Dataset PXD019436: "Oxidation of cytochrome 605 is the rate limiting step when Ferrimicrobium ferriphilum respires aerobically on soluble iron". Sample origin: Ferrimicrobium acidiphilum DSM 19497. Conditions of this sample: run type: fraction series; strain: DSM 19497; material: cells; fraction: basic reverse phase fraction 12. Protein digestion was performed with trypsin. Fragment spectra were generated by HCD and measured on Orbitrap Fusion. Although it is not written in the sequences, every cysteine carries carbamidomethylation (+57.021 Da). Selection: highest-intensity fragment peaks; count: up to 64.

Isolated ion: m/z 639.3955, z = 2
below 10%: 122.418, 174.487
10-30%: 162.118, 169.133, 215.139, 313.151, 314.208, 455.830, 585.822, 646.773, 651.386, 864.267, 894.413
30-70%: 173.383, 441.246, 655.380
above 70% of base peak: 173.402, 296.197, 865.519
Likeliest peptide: LTVVPIPTNKPV (fairly high)
Chemical formula: C60H104N14O16
Monoisotopic mass: 1276.7755 Da
Mass error: +0.8 ppm
Share of listed intensity explained: 59%
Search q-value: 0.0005
Specificity: one end was not made by the enzyme
Identified fragments: 215.139 is b2 | 296.197 is b3-H2O | 313.151 is PTN internal | 314.208 is b3 | 441.246 is PTNK internal | 651.386 is PIPTNK internal | 655.380 is y6 | 865.519 is y8